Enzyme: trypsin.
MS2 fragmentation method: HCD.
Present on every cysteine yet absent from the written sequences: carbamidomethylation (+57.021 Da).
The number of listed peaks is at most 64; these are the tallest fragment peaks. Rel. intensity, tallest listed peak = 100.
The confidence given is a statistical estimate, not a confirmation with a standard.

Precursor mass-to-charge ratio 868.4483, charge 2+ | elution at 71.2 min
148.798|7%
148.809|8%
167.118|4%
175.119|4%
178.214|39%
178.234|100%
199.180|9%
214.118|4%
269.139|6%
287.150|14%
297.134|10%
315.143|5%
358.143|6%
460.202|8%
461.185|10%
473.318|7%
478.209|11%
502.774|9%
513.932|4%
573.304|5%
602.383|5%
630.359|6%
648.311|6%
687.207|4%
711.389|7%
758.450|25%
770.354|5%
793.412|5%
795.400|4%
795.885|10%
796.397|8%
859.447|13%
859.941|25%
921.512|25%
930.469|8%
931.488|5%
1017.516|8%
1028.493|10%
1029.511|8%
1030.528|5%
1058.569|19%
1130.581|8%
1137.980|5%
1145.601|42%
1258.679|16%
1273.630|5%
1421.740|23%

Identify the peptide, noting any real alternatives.
#1 QWYLSHYGVELGRK: confident, 99%

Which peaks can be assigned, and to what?
a2 287.15 | b2-H2O 297.13 | b2 315.14 | b3-H2O 460.20 | b3-NH3 461.19 | y4 473.32 | b3 478.21 | y10^2 573.30 | y12^2 711.39 | y7 758.45 | b13^2 795.40 | p-H2O^2 859.45 | p-NH3^2 859.94 | y8 921.51 | y9 1058.57 | y10 1145.60 | y11 1258.68 | y12 1421.74